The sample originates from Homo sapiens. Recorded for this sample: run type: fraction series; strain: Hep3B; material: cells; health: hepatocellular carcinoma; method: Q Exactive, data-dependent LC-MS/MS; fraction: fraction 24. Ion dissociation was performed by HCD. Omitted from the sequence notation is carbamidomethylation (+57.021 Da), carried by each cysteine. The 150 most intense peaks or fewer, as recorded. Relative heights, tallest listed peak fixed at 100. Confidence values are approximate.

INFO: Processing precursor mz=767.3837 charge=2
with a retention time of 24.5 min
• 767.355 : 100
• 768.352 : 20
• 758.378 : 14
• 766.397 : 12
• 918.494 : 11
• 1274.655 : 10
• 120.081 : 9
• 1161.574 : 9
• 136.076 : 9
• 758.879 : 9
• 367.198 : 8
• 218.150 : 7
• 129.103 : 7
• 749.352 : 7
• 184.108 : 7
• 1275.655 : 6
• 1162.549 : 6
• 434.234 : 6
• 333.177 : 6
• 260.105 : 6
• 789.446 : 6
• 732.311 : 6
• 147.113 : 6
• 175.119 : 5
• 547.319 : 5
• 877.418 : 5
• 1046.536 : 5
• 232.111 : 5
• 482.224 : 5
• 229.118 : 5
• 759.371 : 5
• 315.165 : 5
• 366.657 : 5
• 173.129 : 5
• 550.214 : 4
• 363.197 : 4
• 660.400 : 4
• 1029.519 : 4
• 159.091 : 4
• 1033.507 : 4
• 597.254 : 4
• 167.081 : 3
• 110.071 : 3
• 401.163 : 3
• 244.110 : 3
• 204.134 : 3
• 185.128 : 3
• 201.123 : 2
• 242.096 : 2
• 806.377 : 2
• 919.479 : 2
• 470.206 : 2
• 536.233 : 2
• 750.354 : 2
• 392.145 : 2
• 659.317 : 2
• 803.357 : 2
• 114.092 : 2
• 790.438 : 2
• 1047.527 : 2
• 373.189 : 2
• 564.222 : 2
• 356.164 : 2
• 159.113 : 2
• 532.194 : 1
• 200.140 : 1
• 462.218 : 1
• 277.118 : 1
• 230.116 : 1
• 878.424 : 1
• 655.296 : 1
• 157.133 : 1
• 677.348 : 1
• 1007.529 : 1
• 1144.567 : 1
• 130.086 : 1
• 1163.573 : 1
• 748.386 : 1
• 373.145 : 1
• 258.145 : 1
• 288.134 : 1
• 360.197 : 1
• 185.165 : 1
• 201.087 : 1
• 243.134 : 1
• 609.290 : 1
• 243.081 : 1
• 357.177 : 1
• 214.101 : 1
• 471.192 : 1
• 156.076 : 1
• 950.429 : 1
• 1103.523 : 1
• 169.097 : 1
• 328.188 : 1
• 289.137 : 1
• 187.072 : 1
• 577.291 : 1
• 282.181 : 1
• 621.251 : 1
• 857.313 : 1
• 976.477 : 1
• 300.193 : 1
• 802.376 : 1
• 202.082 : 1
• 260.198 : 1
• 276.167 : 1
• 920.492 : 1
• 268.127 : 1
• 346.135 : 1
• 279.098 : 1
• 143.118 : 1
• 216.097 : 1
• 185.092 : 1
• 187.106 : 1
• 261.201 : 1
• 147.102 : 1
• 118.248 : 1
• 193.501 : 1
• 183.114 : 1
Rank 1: QMLDQEELLASTR [0.99]
Chemical formula: C63H108N18O24S
Precursor mass error: +1.6 ppm
Explained intensity: 25%
Bonds covered: 11 of 12
Source protein: Kinesin-1 heavy chain (KIF5B, P33176)
Organism: Homo sapiens
Neutral mass: 1532.753 Da
Order not fixed by the main ion series: Q1-M2
Labelled peaks: 175.119: y1 | 232.111: a2 | 242.096: b2-H2O | 243.081: b2-NH3 | 260.105: b2 | 276.167: y2 | 356.164: b3-NH3 | 357.177: int LDQ | 363.197: y3 | 373.189: b3 | 434.234: y4 | 470.206: b4-H2O | 471.192: b4-NH3 | 547.319: y5 | 660.400: y6 | 758.378: p-H2O^2 | 758.879: p-H2O^2 iso1 | 789.446: y7 | 918.494: y8 | 1029.519: y9-NH3 | 1046.536: y9 | 1161.574: y10 | 1274.655: y11 | 1275.655: y11 iso1